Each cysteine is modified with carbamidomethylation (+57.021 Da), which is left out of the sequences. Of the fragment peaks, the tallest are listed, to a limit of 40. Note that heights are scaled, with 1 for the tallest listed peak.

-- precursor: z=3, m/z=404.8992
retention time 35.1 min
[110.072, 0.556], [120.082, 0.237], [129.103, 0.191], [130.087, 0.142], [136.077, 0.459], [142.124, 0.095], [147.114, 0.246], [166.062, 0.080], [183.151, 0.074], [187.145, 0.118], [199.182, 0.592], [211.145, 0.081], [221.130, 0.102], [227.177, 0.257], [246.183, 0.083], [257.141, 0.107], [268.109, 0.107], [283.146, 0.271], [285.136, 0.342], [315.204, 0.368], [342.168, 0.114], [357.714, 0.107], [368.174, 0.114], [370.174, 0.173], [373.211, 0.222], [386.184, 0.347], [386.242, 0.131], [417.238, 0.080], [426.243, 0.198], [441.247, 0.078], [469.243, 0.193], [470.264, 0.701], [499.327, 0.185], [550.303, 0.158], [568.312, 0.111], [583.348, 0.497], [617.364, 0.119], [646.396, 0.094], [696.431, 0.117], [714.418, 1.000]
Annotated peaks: {"y_1": 147.114, "y_2": 246.183, "y_6": 617.364, "y_7": 714.418, "y_7^2": 357.714, "y_8^2": 426.243, "y_10^2": 550.303, "y_1-H2O": 129.103, "y_1-NH3": 130.087, "y_8-H2O^2": 417.238, "a_2": 187.145, "internal TFH-H2O": 368.174, "internal PGSQ": 370.174, "internal TFH": 386.184, "internal PGSQV": 469.243, "internal PGSQVV": 568.312, "immonium H": 110.072, "immonium F": 120.082}
Top hit: LTFHPGSQVVK 99%
Modified residues: none
Formula: C56H89N15O15
Theoretical neutral mass: 1211.6663 Da
Error: +7.8 ppm
Protein's organism: Homo sapiens
Residues the ladder does not order: T2-F3, G6-V9

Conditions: Source organism: Homo sapiens. Proteins were proteolysed with trypsin. Precursors were fragmented using HCD.